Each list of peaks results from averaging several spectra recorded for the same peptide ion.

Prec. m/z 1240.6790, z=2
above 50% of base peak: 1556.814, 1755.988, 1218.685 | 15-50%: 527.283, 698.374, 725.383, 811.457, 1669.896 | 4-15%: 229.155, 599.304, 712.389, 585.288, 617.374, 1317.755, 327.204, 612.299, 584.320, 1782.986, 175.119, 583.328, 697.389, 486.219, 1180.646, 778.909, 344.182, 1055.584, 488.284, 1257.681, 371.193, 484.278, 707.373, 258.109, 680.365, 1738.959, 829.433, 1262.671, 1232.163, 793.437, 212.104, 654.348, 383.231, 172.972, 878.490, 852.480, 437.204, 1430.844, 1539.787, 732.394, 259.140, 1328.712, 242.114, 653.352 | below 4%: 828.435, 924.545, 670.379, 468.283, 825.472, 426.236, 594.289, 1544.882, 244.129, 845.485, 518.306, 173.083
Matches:
1. IGEAPSGIPNNLVPYLLDVASGKR: 99%
Modified residues: none | Molecular formula: C111H182N30O34 | Monoisotopic mass: 2479.3435 Da | Residues whose order the peaks leave open: I1-A4, P5-G7, P9-N10, P14-L16, A20-K23
Peak assignments: [(1755.988, "y16"), (1218.685, "y11"), (725.383, "b8"), (617.374, "y6"), (1317.755, "y12"), (327.204, "NLV internal"), (612.299, "b7"), (175.119, "y1"), (697.389, "a8"), (1055.584, "y20(2+)"), (371.193, "b4"), (707.373, "b8-H2O"), (258.109, "GEA internal"), (1738.959, "y16-NH3"), (1262.671, "b13"), (1232.163, "precursor-NH3(2+)"), (878.490, "y16(2+)"), (1430.844, "y13"), (732.394, "y7"), (242.114, "PSG internal"), (594.289, "b7-H2O"), (1544.882, "y14"), (845.485, "y8"), (518.306, "y5")]

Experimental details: The sample material stems from Escherichia coli. Fragmentation = HCD.